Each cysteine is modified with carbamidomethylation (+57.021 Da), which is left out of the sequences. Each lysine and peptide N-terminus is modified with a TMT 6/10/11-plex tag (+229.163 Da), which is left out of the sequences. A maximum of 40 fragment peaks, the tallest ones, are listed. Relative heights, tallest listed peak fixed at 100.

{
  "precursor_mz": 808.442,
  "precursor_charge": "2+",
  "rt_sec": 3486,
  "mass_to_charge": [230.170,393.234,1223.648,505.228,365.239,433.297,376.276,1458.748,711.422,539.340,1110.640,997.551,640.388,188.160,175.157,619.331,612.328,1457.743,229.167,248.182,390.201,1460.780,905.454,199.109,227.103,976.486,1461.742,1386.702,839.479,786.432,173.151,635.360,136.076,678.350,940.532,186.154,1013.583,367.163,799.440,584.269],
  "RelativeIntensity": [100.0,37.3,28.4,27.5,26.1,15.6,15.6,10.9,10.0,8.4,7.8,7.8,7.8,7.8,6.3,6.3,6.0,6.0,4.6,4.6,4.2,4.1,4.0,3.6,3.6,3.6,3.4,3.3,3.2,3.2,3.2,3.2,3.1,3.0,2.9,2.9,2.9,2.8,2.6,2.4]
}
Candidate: YPEGTQATYK (0.99)
Modified residues: only the fixed ones
Elemental formula: C68[13C]8H116N14[15N]2O22
Bond coverage: 8 of 9
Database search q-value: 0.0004
From protein: Sushi domain-containing protein (CFH, A0ABI7ZF47)
Residues: 42-51
Residues the ladder does not order: P2-E3
Assignments: immonium Y = 136.076, internal PE-CO = 199.109, internal PE = 227.103, cleaved tag = 230.170, a1 = 365.239, y1 = 376.276, b1 = 393.234, y2 = 539.340, internal PEGTQA = 584.269, y9^2+ = 612.328, b3 = 619.331, y3 = 640.388, y4 = 711.422, parent-H2O^2+ = 799.440, y5 = 839.479, b6 = 905.454, y6 = 940.532, b7 = 976.486, y7 = 997.551, y9 = 1223.648

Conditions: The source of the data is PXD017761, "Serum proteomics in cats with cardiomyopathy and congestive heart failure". Taxon: Felis catus. The study looks for serum protein biomarkers of feline primary cardiomyopathy with congestive heart failure. Serum from cats with cardiomyopathy and congestive heart failure, cats with asymptomatic cardiomyopathy and healthy cats was compared by TMT-based quantitative proteomics. Each run is a TMT sixplex pool of five samples plus a pooled internal standard. Sample conditions: material: serum. Proteins were cut into peptides with trypsin. The spectra were recorded on Q Exactive.